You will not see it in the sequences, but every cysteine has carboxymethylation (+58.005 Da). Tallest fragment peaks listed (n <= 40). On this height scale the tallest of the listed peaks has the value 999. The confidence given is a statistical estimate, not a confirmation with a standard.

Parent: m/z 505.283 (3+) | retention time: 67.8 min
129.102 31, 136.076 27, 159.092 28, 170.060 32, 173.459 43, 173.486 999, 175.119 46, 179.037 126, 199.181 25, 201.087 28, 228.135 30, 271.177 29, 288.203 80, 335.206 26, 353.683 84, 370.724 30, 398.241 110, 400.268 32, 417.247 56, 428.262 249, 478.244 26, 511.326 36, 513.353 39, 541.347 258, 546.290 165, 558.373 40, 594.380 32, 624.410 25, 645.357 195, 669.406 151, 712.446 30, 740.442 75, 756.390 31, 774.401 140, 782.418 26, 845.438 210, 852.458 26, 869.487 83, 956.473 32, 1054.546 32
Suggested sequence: RASLLQAEVEELR
Reliability: very high, 99%
Modified residues: none; Formula: C64H112N20O22; Share of listed intensity explained: 54%; Bond coverage: 9 of 12; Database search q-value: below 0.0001; Precursor neutral mass: 1512.827 Da; Stretches of unproven order: R1-L4
Marked peaks:
541.347  b5
428.262  b4
845.438  y7
645.357  y5
546.290  y4
669.406  b6
774.401  y6
869.487  b8
288.203  y2
740.442  b7
417.247  y3
175.119  y1
513.353  a5
400.268  a4
956.473  y8-NH3
756.390  y6-H2O
370.724  b7++
712.446  a7
271.177  b5++
201.087  internal AE
852.458  b8-NH3
335.206  b6++
478.244  y8-H2O++

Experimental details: The sample was obtained from Sus scrofa. Proteins were proteolysed with trypsin. MS/MS acquired on Orbitrap Fusion.